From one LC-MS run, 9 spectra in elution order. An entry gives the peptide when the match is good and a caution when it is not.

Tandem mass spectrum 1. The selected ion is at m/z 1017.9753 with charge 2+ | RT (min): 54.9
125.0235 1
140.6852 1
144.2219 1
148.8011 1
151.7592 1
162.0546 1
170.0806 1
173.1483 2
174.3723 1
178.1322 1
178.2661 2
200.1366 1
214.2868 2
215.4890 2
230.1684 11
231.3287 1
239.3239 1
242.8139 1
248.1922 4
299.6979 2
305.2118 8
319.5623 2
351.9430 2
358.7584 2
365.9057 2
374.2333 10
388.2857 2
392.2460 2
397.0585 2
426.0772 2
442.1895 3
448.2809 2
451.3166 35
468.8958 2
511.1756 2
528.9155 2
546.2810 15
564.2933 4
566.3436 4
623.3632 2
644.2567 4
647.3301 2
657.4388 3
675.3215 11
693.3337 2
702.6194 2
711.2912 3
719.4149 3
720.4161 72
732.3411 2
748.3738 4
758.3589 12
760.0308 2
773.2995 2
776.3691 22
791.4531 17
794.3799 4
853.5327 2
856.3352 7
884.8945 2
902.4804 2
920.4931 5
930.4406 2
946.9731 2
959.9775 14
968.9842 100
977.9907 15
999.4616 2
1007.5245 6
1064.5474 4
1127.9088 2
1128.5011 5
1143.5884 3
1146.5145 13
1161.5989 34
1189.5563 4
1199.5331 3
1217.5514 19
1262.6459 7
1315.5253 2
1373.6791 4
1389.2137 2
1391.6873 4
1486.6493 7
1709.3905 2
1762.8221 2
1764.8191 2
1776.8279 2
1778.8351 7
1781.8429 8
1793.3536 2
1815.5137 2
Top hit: [+304.2071]-S[+79.9663]GDETPGSEAPGDK[+304.2071], 0.95
Ions assigned: 305.21 -> intact tag | 442.19 -> internal PGSEA | 451.32 -> y1 | 546.28 -> b3-H3PO4 | 566.34 -> y2 | 623.36 -> y3 | 644.26 -> b3 | 675.32 -> b4-H3PO4 | 720.42 -> y4 | 773.30 -> b4 | 776.37 -> b5-H3PO4 | 791.45 -> y5 | 856.34 -> b5-H2O | 902.48 -> y6-H2O | 920.49 -> y6 | 930.44 -> b7-H3PO4 | 968.98 -> precursor-H3PO4 2+ | 1007.52 -> y7 | 1064.55 -> y8 | 1143.59 -> y9-H2O | 1146.51 -> b9-H3PO4 | 1161.60 -> y9 | 1217.55 -> b10-H3PO4 | 1262.65 -> y10 | 1315.53 -> b10 | 1373.68 -> y11-H2O | 1391.69 -> y11 | 1486.65 -> b13-H3PO4

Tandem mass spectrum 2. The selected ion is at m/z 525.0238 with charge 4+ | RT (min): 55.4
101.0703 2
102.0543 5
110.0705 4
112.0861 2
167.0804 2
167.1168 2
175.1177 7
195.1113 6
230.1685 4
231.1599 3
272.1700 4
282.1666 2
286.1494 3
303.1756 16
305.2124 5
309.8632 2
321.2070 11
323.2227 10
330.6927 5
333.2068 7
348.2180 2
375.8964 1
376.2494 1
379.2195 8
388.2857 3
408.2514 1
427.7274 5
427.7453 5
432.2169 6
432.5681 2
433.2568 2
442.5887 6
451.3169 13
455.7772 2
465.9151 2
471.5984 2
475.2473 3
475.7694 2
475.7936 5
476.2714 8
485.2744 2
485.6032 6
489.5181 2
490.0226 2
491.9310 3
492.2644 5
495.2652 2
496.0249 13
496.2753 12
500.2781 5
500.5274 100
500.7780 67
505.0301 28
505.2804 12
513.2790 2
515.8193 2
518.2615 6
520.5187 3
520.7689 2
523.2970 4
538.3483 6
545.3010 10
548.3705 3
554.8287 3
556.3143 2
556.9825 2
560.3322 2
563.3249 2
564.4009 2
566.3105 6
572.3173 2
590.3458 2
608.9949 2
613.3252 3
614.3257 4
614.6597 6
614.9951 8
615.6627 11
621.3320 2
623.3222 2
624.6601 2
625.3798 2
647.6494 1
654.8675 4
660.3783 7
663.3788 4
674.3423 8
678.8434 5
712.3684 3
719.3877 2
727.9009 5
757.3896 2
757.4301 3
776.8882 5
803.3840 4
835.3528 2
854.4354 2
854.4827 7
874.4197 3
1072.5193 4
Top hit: [+304.2071]-RLS[+79.9663]QRPTAEELEQR, 0.95
Ions assigned: 101.07 -> immonium Q | 102.05 -> immonium E | 112.09 -> immonium R-NH3 | 175.12 -> y1 | 231.16 -> b1 2+ | 286.15 -> y2-NH3 | 303.18 -> y2 | 305.21 -> intact tag | 432.22 -> y3 | 475.25 -> b9 3+ | 500.53 -> precursor-H3PO4 4+ | 500.78 -> precursor-H3PO4 4+ isotope | 513.28 -> b5 2+ | 518.26 -> b10 3+ | 520.52 -> precursor-H2O 4+ | 520.77 -> precursor-NH3 4+ | 545.30 -> y4 | 663.38 -> b9-H3PO4 2+ | 674.34 -> y5 | 678.84 -> y11 2+ | 712.37 -> b9 2+ | 727.90 -> b10-H3PO4 2+ | 776.89 -> b10 2+ | 803.38 -> y6 | 874.42 -> y7 | 1072.52 -> y9

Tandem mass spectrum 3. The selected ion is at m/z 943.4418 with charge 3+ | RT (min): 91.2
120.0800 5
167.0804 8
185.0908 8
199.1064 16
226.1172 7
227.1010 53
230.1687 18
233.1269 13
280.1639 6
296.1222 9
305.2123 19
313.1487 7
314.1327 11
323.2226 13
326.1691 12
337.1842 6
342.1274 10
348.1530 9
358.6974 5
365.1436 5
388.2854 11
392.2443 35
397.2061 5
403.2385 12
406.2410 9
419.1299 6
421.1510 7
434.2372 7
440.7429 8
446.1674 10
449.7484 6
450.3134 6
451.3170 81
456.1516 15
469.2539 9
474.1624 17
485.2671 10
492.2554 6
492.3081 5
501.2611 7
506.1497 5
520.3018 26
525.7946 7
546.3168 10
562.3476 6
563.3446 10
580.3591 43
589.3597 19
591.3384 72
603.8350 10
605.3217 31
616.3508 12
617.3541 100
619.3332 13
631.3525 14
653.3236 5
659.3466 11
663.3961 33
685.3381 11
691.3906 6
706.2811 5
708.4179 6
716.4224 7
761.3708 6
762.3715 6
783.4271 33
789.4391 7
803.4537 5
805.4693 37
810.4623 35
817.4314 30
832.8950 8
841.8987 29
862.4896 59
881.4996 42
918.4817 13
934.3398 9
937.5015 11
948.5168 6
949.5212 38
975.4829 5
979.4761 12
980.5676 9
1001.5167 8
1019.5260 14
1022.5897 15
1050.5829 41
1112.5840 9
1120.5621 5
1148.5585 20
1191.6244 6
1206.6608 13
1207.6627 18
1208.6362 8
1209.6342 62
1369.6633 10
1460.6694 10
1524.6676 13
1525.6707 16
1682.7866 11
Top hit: [+304.2071]-SQAPETTM[+15.9949]DQDPEVAFT[+79.9663]EK[+304.2071], 0.99
Ions assigned: 120.08 -> immonium F | 305.21 -> intact tag | 326.17 -> internal PEV | 342.13 -> internal DPE | 392.24 -> b1 | 397.21 -> internal PEVA | 451.32 -> y1 | 492.31 -> a2 | 506.15 -> internal M[+15.9949]DQD | 520.30 -> b2 | 562.35 -> y2-H2O | 563.34 -> a3 | 580.36 -> y2 | 591.34 -> b3 | 603.84 -> y8-H3PO4 2+ | 663.40 -> y3-H3PO4 | 761.37 -> y3 | 789.44 -> a5 | 810.46 -> y4-H3PO4 | 817.43 -> b5 | 881.50 -> y5-H3PO4 | 918.48 -> b6 | 979.48 -> y5 | 980.57 -> y6-H3PO4 | 1001.52 -> b7-H2O | 1019.53 -> b7 | 1148.56 -> b8-H2O | 1206.66 -> y8-H3PO4 | 1207.66 -> y8-H3PO4 isotope | 1460.67 -> b11-CH4SO | 1524.67 -> b11 | 1525.67 -> b11 isotope

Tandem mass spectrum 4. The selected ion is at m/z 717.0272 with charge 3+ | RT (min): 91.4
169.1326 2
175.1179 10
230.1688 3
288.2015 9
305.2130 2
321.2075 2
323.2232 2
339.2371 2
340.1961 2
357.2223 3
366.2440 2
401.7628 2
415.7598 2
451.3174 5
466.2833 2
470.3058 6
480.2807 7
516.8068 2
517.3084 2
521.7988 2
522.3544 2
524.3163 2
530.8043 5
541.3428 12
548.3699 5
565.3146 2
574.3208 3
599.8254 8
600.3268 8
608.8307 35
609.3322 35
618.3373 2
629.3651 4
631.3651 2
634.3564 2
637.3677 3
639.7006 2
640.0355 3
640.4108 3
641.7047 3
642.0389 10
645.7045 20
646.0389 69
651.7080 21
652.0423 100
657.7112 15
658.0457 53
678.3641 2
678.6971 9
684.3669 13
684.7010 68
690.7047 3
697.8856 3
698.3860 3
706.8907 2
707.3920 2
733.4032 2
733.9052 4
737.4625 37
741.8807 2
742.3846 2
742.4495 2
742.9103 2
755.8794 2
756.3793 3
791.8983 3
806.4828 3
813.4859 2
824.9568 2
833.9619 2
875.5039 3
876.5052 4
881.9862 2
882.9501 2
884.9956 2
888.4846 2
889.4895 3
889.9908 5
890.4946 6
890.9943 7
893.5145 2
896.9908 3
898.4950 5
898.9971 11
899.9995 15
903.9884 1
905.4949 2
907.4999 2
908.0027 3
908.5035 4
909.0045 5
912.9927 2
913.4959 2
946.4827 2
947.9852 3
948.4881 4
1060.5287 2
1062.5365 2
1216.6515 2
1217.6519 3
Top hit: [+304.2071]-RQGLAETSS[+79.9663]PVAIS[+79.9663]LR, 0.75; else [+304.2071]-RQGLAETS[+79.9663]SPVAIS[+79.9663]LR, 0.10; else [+304.2071]-RQGLAET[+79.9663]SSPVAIS[+79.9663]LR, 0.10
Ions assigned (first sequence): 175.12 -> y1 | 288.20 -> y2 | 305.21 -> intact tag | 357.22 -> y3-H3PO4 | 415.76 -> b5 2+ | 470.31 -> y4-H3PO4 | 480.28 -> b6 2+ | 521.80 -> b7-H2O 2+ | 530.80 -> b7 2+ | 541.34 -> y5-H3PO4 | 565.31 -> b8-H2O 2+ | 574.32 -> b8 2+ | 608.83 -> b9-H3PO4 2+ | 609.33 -> b9-H3PO4 2+ isotope | 629.37 -> b3-NH3 | 640.41 -> y6-H3PO4 | 684.37 -> precursor-H3PO4 3+ | 706.89 -> b11-H3PO4 2+ | 707.39 -> b11-H3PO4 2+ isotope | 737.46 -> y7-H3PO4 | 742.45 -> b4-NH3 | 755.88 -> b11 2+ | 756.38 -> b11 2+ isotope | 813.49 -> b5-NH3 | 1216.65 -> b9-H3PO4 | 1217.65 -> b9-H3PO4 isotope

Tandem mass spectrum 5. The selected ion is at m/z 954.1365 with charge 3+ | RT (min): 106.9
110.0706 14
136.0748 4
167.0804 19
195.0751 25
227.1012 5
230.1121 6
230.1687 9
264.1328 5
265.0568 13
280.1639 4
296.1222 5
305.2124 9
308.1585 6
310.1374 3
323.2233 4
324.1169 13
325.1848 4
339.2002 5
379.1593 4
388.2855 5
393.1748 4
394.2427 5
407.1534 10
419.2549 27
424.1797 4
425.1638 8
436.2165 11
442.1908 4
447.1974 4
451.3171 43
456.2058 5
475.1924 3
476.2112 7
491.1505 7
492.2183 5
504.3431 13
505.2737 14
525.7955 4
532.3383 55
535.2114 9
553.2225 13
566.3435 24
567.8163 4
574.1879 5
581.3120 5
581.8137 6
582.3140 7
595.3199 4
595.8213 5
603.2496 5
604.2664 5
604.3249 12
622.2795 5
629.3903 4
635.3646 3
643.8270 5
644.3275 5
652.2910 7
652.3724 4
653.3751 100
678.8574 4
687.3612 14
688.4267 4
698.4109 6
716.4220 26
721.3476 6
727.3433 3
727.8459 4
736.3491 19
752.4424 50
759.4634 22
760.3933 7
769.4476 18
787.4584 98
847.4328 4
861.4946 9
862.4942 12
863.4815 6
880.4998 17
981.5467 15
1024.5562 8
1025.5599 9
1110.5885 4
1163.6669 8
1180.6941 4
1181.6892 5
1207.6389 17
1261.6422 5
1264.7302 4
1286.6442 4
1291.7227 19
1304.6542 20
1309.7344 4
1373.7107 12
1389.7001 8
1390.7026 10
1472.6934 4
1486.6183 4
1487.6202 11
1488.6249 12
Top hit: [+304.2071]-NLPSAPS[+79.9663]PLQPS[+79.9663]PETQVSDK[+304.2071], 0.98
Ions assigned: 227.10 -> internal PE | 230.11 -> internal TQ | 265.06 -> internal PS[+79.9663] | 305.21 -> intact tag | 339.20 -> internal PLQ | 419.25 -> b1 | 451.32 -> y1 | 456.21 -> internal PETQ | 475.19 -> internal PS[+79.9663]PL | 491.15 -> internal PS[+79.9663]PE | 504.34 -> a2 | 532.34 -> b2 | 566.34 -> y2 | 595.32 -> y8-H2O 2+ | 595.82 -> y8-H2O 2+ isotope | 603.25 -> internal PS[+79.9663]PLQ | 604.32 -> y8 2+ | 629.39 -> b3 | 635.36 -> y3-H2O | 653.38 -> y3 | 687.36 -> y10-H3PO4 2+ | 688.43 -> a4 | 698.41 -> b4-H2O | 716.42 -> b4 | 727.34 -> y10-H2O 2+ | 727.85 -> y10-H2O 2+ isotope | 736.35 -> y10 2+ | 752.44 -> y4 | 759.46 -> a5 | 769.45 -> b5-H2O | 787.46 -> b5 | 862.49 -> y5-H2O | 863.48 -> y5-NH3 | 880.50 -> y5 | 981.55 -> y6 | 1110.59 -> y7 | 1163.67 -> b9-H3PO4 | 1207.64 -> y8 | 1261.64 -> b9 | 1291.72 -> b10-H3PO4 | 1373.71 -> y10-H3PO4 | 1389.70 -> b10 | 1390.70 -> b10 isotope

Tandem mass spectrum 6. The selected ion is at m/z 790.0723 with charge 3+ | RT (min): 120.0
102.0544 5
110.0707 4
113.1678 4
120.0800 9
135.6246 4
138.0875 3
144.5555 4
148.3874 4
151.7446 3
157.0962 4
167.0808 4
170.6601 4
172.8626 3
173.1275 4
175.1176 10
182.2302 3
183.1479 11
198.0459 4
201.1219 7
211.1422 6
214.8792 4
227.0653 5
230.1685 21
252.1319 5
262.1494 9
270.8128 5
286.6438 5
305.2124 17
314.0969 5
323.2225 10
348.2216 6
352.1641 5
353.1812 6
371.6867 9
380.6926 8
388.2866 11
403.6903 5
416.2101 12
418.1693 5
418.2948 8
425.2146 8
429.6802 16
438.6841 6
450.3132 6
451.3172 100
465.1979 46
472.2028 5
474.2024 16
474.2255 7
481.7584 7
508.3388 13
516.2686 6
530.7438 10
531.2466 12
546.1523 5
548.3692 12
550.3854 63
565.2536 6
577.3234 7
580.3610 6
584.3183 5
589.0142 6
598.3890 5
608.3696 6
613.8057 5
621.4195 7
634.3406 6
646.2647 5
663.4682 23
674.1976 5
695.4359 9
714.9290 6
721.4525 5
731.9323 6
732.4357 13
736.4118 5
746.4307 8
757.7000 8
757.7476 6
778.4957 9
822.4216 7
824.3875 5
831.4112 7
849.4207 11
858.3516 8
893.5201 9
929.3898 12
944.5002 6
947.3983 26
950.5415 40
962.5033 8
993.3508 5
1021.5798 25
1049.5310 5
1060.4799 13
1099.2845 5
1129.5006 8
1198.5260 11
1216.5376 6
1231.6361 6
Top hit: [+304.2071]-SSS[+79.9663]ETALSSLAGDDIVK[+304.2071], 0.35; else [+304.2071]-S[+79.9663]SSETALSSLAGDDIVK[+304.2071], 0.30; else [+304.2071]-SS[+79.9663]SETALSSLAGDDIVK[+304.2071], 0.30
Ions assigned (first sequence): 102.05 -> immonium E | 305.21 -> intact tag | 451.32 -> y1 | 550.39 -> y2 | 663.47 -> y3 | 778.50 -> y4 | 849.42 -> b6-H3PO4 | 858.35 -> b5-H2O | 893.52 -> y5 | 929.39 -> b6-H2O | 947.40 -> b6 | 950.54 -> y6 | 962.50 -> b7-H3PO4 | 1021.58 -> y7 | 1049.53 -> b8-H3PO4 | 1060.48 -> b7 | 1129.50 -> b8-H2O | 1216.54 -> b9-H2O

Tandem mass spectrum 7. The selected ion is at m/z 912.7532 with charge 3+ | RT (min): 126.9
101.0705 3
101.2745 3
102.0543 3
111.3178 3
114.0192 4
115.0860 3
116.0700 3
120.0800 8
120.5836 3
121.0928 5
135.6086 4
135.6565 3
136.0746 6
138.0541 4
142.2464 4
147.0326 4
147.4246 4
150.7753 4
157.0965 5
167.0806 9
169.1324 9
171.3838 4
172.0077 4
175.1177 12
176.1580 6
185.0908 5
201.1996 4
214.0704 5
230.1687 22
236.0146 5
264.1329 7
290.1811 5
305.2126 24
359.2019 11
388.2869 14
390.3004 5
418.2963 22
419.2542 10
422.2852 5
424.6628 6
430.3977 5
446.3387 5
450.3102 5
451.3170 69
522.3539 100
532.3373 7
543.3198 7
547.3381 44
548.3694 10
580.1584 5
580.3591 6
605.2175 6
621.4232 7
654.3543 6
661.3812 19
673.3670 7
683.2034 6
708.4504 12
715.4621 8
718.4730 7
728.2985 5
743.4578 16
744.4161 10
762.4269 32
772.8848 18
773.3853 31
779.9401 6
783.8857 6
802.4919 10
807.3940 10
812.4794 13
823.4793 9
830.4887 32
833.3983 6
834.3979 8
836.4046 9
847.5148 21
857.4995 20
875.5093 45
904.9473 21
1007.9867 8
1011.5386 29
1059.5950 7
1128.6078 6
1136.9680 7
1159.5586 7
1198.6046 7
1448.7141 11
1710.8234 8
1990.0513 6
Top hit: [+304.2071]-NLETLPSFS[+79.9663]S[+79.9663]DEEDSVAK[+304.2071], 0.85; else none of these, 0.15
Ions assigned: 102.05 -> immonium E | 120.08 -> immonium F | 305.21 -> intact tag | 419.25 -> b1 | 451.32 -> y1 | 522.35 -> y2 | 532.34 -> b2 | 621.42 -> y3 | 661.38 -> b3 | 708.45 -> y4 | 744.42 -> b4-H2O | 762.43 -> b4 | 823.48 -> y5 | 847.51 -> a5 | 857.50 -> b5-H2O | 875.51 -> b5 | 1059.60 -> b7

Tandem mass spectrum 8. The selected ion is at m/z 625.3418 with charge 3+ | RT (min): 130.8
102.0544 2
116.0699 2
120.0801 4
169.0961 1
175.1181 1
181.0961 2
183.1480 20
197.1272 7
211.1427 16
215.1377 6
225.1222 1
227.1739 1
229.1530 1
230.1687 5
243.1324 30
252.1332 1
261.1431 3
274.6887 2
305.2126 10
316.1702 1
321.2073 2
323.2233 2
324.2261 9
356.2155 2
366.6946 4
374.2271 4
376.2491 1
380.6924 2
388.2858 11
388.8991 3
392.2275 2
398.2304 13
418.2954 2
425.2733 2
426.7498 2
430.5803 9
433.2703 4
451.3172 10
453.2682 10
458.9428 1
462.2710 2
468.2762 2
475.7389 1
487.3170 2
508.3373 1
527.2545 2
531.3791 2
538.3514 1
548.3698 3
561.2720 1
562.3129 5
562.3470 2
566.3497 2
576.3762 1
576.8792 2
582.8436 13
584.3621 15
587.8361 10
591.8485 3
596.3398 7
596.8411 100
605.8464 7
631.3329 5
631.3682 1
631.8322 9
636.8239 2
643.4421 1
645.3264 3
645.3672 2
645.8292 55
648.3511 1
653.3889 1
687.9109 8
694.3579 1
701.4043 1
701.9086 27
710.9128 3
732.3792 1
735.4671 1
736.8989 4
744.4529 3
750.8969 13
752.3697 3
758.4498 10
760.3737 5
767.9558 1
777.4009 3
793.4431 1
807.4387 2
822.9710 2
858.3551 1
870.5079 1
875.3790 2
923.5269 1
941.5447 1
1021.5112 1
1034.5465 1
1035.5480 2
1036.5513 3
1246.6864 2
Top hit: [+304.2071]-QES[+79.9663]EK[+304.2071]PLLEL, 0.99
Ions assigned: 102.05 -> immonium E | 183.15 -> internal PL-CO | 211.14 -> internal PL | 227.17 -> internal LL | 243.13 -> y2-H2O | 261.14 -> y2 | 305.21 -> intact tag | 324.23 -> internal PLL | 356.22 -> y3-H2O | 374.23 -> y3 | 433.27 -> b1 | 453.27 -> internal PLLE | 562.31 -> b2 | 562.35 -> internal EK[+304.2071] | 566.35 -> y5-H2O | 584.36 -> y5 | 596.84 -> b5-H3PO4 2+ | 631.33 -> b3-H3PO4 | 636.82 -> b5-H2O 2+ | 643.44 -> internal K[+304.2071]PL | 645.37 -> b6-H3PO4 2+ | 645.83 -> b5 2+ | 694.36 -> b6 2+ | 701.91 -> b7-H3PO4 2+ | 750.90 -> b7 2+ | 758.45 -> b8-H3PO4 2+ | 760.37 -> b4-H3PO4 | 807.44 -> b8 2+ | 822.97 -> b9-H3PO4 2+ | 858.36 -> b4

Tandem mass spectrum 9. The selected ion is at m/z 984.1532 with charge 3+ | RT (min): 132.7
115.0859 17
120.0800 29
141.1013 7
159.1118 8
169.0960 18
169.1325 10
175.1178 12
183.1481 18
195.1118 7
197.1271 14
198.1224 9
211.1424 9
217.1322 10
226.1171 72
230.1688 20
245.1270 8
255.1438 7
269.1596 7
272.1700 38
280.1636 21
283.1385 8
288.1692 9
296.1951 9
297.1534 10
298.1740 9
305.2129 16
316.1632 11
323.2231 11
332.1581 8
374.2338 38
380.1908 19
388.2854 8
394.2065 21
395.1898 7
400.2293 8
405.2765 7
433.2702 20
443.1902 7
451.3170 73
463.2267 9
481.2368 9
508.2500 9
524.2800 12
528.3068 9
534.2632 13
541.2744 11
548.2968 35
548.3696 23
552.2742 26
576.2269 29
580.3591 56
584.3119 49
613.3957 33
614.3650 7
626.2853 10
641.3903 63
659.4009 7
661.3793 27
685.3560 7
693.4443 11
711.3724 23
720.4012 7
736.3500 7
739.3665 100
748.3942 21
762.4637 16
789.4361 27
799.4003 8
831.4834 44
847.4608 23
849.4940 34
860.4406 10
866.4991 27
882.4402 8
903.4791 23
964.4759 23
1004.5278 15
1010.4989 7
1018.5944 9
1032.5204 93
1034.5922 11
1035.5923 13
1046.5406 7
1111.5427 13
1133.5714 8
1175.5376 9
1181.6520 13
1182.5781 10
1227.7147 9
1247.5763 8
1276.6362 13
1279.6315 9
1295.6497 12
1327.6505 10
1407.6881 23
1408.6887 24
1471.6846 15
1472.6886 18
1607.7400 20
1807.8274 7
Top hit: [+304.2071]-QDLQNEPFSEDPLSVSS[+79.9663]LEK[+304.2071], 0.98
Ions assigned: 120.08 -> immonium F | 280.16 -> internal PLS-H2O | 298.17 -> internal PLS | 305.21 -> intact tag | 332.16 -> internal PFS | 405.28 -> a1 | 433.27 -> b1 | 451.32 -> y1 | 548.30 -> b2 | 576.23 -> internal PFSED | 580.36 -> y2 | 661.38 -> b3 | 693.44 -> y3 | 762.46 -> y4-H3PO4 | 789.44 -> b4 | 849.49 -> y5-H3PO4 | 860.44 -> y4 | 903.48 -> b5 | 1004.53 -> a6 | 1032.52 -> b6 | 1035.59 -> y7-H3PO4 | 1046.54 -> y6 | 1133.57 -> y7 | 1276.64 -> b8 | 1607.74 -> b11

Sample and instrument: Proteolytic enzyme: trypsin. Fragmentation type: HCD.